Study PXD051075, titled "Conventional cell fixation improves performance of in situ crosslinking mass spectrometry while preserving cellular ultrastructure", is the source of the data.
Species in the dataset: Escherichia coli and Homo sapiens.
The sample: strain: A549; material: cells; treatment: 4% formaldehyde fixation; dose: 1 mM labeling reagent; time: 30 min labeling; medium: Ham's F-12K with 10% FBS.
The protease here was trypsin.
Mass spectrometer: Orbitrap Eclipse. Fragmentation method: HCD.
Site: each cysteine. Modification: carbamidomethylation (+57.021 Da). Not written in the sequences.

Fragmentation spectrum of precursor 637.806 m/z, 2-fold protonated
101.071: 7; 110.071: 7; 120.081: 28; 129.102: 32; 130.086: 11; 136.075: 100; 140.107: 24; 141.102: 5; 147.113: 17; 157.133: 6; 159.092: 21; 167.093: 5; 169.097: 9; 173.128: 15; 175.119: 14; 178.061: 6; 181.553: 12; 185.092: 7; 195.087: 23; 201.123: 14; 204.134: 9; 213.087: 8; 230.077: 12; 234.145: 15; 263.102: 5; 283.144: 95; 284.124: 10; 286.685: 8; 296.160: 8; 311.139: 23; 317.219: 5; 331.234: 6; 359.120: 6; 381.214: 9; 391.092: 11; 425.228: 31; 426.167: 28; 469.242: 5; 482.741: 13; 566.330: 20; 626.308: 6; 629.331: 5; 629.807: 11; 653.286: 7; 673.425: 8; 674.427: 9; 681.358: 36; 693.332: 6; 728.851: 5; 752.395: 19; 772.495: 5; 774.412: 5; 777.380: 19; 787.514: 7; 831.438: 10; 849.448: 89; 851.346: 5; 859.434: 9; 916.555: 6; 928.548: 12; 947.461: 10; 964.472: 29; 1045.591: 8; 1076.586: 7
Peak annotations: 120.081 imm(F), 129.102 y1-H2O, 130.086 y1-NH3, 136.075 imm(Y), 141.102 int(PA-CO), 147.113 y1, 169.097 int(PA), 185.092 int(DP-CO), 213.087 int(DP), 234.145 y2, 263.102 int(FD), 283.144 a2, 284.124 int(DPA), 311.139 b2, 381.214 y3, 425.228 y8^2, 426.167 b3, 469.242 int(PAN[+0.9840]GK), 482.741 y9^2, 566.330 y5, 681.358 y6, 752.395 y7, 831.438 y8-H2O, 849.448 y8, 964.472 y9
Top hit: YFDPAN[+0.9840]GKFSK
Chance of being right: 99%
PTMs: deamidation on N6
Theoretical neutral mass: 1273.5979 Da
Explained intensity: 64%
Backbone bonds with an ion: 8 of 10
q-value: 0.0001
Source protein: Elongation factor 2 (EEF2, P13639)
Organism: Homo sapiens
Neutral mass: 1273.597 Da